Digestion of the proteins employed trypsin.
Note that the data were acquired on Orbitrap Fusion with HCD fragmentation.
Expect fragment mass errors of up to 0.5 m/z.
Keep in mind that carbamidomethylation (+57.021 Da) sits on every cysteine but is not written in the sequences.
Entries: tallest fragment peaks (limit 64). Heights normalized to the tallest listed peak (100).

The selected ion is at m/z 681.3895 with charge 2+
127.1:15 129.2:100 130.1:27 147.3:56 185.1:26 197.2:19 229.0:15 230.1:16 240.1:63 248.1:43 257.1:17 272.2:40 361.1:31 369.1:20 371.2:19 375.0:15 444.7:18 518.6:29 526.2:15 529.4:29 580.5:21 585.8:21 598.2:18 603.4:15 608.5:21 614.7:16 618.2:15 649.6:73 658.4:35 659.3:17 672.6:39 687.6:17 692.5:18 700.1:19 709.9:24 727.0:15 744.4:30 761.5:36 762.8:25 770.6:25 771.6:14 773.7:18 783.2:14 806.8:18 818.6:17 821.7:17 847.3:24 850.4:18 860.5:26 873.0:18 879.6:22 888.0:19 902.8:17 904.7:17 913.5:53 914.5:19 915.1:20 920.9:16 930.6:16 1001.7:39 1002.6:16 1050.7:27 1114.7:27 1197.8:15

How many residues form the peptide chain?
It has 12 residues.

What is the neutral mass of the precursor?
1360.764 Da = 2 × (m/z − 1.00728).

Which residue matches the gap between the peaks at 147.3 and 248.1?
Gap of 100.8 observed, consistent with residue mass 101.0 for threonine (T).

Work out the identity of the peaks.
129.2 (y1-H2O) | 147.3 (y1) | 230.1 (y2-H2O) | 248.1 (y2) | 361.1 (y3) | 608.5 (b11++ or y11-H2O++) | 658.4 (y6) | 659.3 (y6 M+1) | 672.6 (parent-H2O++) | 773.7 (y7) | 902.8 (y8) | 1001.7 (b9) | 1002.6 (b9 M+1) | 1114.7 (b10) | 1197.8 (b11-H2O)

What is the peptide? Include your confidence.
- KAM(ox)LEDIAILTK: 0.99

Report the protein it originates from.
Chaperonin GroEL (groEL, A0A1S1NYT7), residues 286 to 297 (shared; other genes: 2).

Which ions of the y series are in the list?
y1, y2, y3, y6, y7 and y8.

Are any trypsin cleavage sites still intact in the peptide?
The enzyme failed to cut after K1, giving a count of 1.

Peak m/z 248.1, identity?
m/z 248.1 represents y2, namely the last 2 residues (TK), charge 1+.